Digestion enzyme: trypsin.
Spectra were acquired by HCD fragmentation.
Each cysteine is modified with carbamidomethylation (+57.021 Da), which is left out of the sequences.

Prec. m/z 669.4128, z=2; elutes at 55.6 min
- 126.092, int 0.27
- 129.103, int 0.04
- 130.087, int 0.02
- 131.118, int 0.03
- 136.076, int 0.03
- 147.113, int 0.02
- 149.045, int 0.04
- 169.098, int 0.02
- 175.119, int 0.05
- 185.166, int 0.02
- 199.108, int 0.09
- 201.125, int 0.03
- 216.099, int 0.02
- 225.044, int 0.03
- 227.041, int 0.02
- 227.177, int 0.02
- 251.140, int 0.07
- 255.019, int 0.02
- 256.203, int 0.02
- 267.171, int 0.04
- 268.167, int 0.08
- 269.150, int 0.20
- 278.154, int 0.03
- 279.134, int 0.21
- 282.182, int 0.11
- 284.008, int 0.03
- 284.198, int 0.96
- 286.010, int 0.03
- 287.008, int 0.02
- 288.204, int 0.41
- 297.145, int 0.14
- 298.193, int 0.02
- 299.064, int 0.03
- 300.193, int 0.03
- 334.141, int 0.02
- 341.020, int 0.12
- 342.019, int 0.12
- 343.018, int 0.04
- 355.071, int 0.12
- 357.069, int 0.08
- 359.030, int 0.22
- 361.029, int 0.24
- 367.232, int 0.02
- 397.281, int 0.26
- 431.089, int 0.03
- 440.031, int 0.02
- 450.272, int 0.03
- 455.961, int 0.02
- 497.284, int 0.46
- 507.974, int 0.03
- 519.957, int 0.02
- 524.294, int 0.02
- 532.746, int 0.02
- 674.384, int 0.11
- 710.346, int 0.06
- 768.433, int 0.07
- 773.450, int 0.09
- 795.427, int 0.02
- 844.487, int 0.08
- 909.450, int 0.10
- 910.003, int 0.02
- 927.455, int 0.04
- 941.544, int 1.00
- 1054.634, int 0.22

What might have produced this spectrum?
[Acetyl]-LKLPAVVTADLR - 98%

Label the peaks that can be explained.
169.098 → int. PA
175.119 → y1
201.125 → int. VT
256.203 → a2
267.171 → b2-NH3
268.167 → int. PAV
282.182 → int. LPA
284.198 → b2
288.204 → y2
300.193 → int. VVT
367.232 → int. PAVV
397.281 → b3
674.384 → y6
773.450 → y7
844.487 → y8
941.544 → y9
1054.634 → y10